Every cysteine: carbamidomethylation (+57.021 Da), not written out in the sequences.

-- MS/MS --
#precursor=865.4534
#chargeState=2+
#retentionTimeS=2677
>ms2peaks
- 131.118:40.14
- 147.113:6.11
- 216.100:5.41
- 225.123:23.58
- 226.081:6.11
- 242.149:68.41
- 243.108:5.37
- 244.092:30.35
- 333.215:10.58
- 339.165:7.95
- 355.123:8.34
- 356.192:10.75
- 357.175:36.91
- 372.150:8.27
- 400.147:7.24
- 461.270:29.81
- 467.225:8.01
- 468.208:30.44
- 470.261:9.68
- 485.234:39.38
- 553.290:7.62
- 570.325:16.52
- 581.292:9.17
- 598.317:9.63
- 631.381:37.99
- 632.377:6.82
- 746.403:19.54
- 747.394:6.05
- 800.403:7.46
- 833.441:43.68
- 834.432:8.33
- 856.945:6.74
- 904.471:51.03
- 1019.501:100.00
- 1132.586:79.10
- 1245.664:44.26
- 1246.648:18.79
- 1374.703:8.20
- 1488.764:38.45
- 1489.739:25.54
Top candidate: LQNELLDASN(+0.98)GLGASVK (confidence 99%)
Molecular formula: C73H124N20O28 | Monoisotopic mass: 1728.8894 Da | Precursor mass error: +1.6 ppm | Backbone bonds with an ion: 12 of 16 | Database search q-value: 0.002 | From protein: Small ribosomal subunit protein uS7 (rpsG, A0A9R0U656) | Residues: 120-136 | Observed mass: 1728.892 Da
Explained peaks:
147.113: y1
333.215: y3
461.270: y5
631.381: y7
746.403: y8
833.441: y9
904.471: y10
1019.501: y11
1132.586: y12
1245.664: y13
1374.703: y14
1488.764: y15
242.149: b2
356.192: b3
485.234: b4
598.317: b5
800.403: y16-17^2
225.123: b2-17
339.165: b3-17
467.225: b4-18
468.208: b4-17
581.292: b5-17
570.325: a5
856.945: precursor-17^2
226.081: internal NE-18
243.108: internal QN
244.092: internal NE
357.175: internal NEL
372.150: internal QNE
470.261: internal NELL

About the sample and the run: The sample material stems from Amycolatopsis mediterranei S699. Sample details: material: cells. Peptides were generated by digestion with trypsin. MS used: Q Exactive.